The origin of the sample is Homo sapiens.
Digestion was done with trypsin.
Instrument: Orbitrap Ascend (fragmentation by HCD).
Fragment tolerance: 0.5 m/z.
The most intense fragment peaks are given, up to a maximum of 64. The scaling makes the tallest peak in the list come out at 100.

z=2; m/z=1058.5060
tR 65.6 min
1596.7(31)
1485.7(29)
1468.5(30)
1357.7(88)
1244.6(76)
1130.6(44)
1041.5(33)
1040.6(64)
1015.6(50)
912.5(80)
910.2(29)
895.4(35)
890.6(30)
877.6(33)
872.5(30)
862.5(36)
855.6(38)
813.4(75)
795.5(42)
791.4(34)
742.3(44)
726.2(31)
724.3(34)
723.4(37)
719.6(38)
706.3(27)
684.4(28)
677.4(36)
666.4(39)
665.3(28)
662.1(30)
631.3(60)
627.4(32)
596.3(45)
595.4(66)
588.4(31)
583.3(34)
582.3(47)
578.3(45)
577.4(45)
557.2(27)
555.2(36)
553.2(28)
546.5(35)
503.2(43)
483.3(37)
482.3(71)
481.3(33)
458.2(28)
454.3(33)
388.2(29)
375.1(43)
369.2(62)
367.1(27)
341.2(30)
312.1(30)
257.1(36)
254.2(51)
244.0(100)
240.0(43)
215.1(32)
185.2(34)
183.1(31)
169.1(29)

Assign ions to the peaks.
y2 +VK[Label:13C(6)15N(2)] 254.2; y3 +D 369.2; y4 +L 482.3; y5 +L 595.4; y6 +Q 723.4; y8 +YE 1015.6; y9 +D 1130.6; y10 +N 1244.6; y11 +L 1357.7; y12 +Q 1485.7; b2 +DQ 244.0; b3 +M 375.1; b4 +Q 503.2; b5 +Q 631.3; b7 +QL 872.5; y6-NH3 706.3; b6-NH3 742.3

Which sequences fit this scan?
1. DQMQQQLNDYEQLLDVK[Label:13C(6)15N(2)] - 0.99

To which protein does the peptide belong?
Lamin-B1 (LMNB1, P20700), residues 351 to 367.